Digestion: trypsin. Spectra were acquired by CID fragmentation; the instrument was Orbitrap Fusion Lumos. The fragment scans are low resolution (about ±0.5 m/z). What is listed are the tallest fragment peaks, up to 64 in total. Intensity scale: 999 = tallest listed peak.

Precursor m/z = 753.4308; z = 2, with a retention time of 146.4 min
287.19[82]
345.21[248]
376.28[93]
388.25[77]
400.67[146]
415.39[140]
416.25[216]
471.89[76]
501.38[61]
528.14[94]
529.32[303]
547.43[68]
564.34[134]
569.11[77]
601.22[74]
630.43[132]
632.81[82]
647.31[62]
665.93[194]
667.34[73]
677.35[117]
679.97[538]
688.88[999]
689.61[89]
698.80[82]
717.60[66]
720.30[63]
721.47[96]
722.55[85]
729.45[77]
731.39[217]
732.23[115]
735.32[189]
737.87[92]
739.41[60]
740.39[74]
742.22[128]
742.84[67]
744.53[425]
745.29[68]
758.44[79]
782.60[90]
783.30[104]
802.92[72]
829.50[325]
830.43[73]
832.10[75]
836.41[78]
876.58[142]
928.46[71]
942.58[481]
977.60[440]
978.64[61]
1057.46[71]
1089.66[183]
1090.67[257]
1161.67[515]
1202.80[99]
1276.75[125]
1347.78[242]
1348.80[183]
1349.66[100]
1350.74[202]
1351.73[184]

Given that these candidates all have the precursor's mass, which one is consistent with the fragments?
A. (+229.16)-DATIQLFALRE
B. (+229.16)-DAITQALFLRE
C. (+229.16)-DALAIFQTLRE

Candidate B.

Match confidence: 0.99
Fragment annotation: {"y4": 564.34, "y5": 677.35, "y7": 876.58, "y8": 977.60, "y9": 1090.67, "y10": 1161.67, "b1": 345.21, "b2": 416.25, "b3": 529.32, "b4": 630.43, "b5": 758.44, "b6": 829.50, "b7": 942.58, "b8": 1089.66, "b9": 1202.80, "b10 2+": 679.97, "y2-NH3": 287.19, "y4-NH3": 547.43, "y6-NH3": 731.39, "b5-H2O": 740.39, "a2": 388.25, "a3": 501.38, "prec-H2O 2+": 744.53, "y6-NH3 13C": 732.23, "b6 13C": 830.43, "y8 13C": 978.64}